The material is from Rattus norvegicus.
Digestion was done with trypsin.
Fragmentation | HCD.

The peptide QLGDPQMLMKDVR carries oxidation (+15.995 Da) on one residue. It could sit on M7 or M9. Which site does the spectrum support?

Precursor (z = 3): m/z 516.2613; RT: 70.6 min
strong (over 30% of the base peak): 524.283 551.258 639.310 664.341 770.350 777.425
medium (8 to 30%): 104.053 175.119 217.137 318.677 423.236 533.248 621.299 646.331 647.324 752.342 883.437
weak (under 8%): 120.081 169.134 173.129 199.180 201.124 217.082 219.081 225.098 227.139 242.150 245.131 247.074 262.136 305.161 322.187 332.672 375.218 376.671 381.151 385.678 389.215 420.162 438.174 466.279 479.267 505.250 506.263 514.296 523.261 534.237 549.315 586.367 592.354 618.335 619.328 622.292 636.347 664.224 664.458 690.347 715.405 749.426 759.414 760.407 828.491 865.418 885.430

With the modification on M9 there is a fit to y5 at 664.341, b7 at 770.350 and y6 at 777.425; with it on M7 there is not. Answer: M9 (QLGDPQMLM[Oxidation]KDVR).

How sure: 95%
Matched peaks: {"104.05": "immonium M", "175.12": "y1", "217.14": "ML-CO internal", "242.15": "b2", "245.13": "ML internal", "332.67": "y5++", "389.22": "y3", "621.30": "b6-H2O", "622.29": "b6-NH3", "639.31": "b6", "646.33": "y5-H2O", "647.32": "y5-NH3", "664.34": "y5", "752.34": "b7-H2O", "759.41": "y6-H2O", "760.41": "y6-NH3", "770.35": "b7", "777.43": "y6", "865.42": "b8-H2O", "883.44": "b8"}